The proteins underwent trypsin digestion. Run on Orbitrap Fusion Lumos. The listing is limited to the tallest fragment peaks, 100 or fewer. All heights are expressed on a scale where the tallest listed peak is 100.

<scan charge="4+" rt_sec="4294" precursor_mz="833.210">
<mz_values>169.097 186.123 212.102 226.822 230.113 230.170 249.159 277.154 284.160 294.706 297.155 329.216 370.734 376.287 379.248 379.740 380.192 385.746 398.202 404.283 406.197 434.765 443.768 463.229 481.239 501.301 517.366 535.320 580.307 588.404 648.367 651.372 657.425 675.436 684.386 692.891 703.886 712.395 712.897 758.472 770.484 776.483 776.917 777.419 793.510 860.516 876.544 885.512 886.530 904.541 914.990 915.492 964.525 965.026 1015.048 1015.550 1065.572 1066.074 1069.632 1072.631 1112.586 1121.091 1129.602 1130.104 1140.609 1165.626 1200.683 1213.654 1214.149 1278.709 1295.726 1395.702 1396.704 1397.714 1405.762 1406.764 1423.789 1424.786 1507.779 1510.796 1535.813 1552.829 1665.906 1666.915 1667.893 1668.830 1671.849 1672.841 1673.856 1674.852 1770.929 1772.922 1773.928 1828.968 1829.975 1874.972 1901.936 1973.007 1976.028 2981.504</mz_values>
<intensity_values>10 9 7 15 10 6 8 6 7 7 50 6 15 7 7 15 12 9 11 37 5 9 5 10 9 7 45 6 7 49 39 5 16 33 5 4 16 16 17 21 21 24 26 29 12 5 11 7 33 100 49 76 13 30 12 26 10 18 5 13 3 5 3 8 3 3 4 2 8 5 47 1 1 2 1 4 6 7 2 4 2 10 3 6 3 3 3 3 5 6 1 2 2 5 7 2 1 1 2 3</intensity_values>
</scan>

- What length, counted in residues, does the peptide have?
  Residue count: 24.

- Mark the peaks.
  - int PA, 169.097
- int TQ-H2O, 212.102
- int TQ, 230.113
- int YL-CO, 249.159
- int YL, 277.154
- int QPA, 297.155
- a1, 376.287
- y3^2, 385.746
- int TQPA, 398.202
- b1, 404.283
- int YLE, 406.197
- b2, 517.366
- y6^2, 535.320
- b3, 588.404
- y8^2, 648.367
- b4-H2O, 657.425
- b4, 675.436
- y9-NH3^2, 703.886
- y9^2, 712.395
- y9^2 13C, 712.897
- b5-H2O, 758.472
- y3, 770.484
- b5, 776.483
- y10^2, 776.917
- y10^2 13C, 777.419
- a6, 876.544
- y4, 885.512
- b6-H2O, 886.530
- b6, 904.541
- y12^2, 914.990
- y12^2 13C, 915.492
- y13^2, 964.525
- y13^2 13C, 965.026
- y14^2, 1015.048
- y14^2 13C, 1015.550
- y15^2, 1065.572
- y15^2 13C, 1066.074
- y6, 1069.632
- b8, 1072.631
- y16-NH3^2, 1121.091
- y16^2, 1129.602
- b9, 1200.683
- y18^2, 1213.654
- y8-NH3, 1278.709
- y8, 1295.726
- y9-H2O, 1405.762
- y9-NH3, 1406.764
- y9, 1423.789
- y9 13C, 1424.786
- y10-NH3, 1535.813
- y10, 1552.829
- y11, 1665.906
- y11 13C, 1666.915
- y12, 1828.968
- y12 13C, 1829.975

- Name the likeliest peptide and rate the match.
  (+304.21)-VIASTQPAQTTVYLEQPEAIDYK(+304.21)R
Match confidence: very strong, 99%

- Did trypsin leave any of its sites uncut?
  The missed-cleavage count is 1, with no cut after K23.

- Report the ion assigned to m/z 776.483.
  Ion: b5. m/z: 776.483. Corresponds to the first 5 residues (VIAST), charge 1+.

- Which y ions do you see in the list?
  y3, y4, y6, y8, y9, y10, y11, y12, y13, y14, y15, y16 and y18.